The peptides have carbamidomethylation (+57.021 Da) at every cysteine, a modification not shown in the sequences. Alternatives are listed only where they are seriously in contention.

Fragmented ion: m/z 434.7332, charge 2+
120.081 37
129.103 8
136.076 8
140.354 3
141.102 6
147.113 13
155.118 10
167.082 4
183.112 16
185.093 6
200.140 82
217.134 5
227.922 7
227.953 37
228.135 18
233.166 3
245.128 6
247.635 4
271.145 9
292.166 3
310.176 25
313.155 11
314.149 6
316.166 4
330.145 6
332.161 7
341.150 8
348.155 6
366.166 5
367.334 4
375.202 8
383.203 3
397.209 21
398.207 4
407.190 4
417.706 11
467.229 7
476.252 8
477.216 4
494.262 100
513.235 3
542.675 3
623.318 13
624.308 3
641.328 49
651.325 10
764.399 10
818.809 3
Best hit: NLFPSYK, 98%
Modifications: none
Molecular formula: C42H61N9O11
Matched intensity: 71%
Bonds covered: 5 of 6
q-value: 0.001
Neutral mass: 867.452 Da
Order not shown by the fragments: N1-L2
Fragment assignments: 147.113 y1; 310.176 y2; 397.209 y3; 494.262 y4; 247.635 y4++; 641.328 y5; 228.135 b2; 375.202 b3; 129.103 y1-H2O; 292.166 y2-H2O; 476.252 y4-H2O; 623.318 y5-H2O; 624.308 y5-NH3; 200.140 a2; 167.082 int. PS-H2O; 185.093 int. PS; 217.134 int. FP-CO; 245.128 int. FP; 314.149 int. FPS-H2O; 330.145 int. PSY-H2O; 332.161 int. FPS; 348.155 int. PSY; 120.081 immonium F; 136.076 immonium Y

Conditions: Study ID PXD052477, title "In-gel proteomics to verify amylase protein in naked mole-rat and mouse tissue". Organisms in this study: Mus musculus and Heterocephalus glaber. Sample conditions: extract: in-gel tryptic digest. Cleaved with trypsin. MS instrument: Orbitrap Exploris 480 | fragmentation: HCD.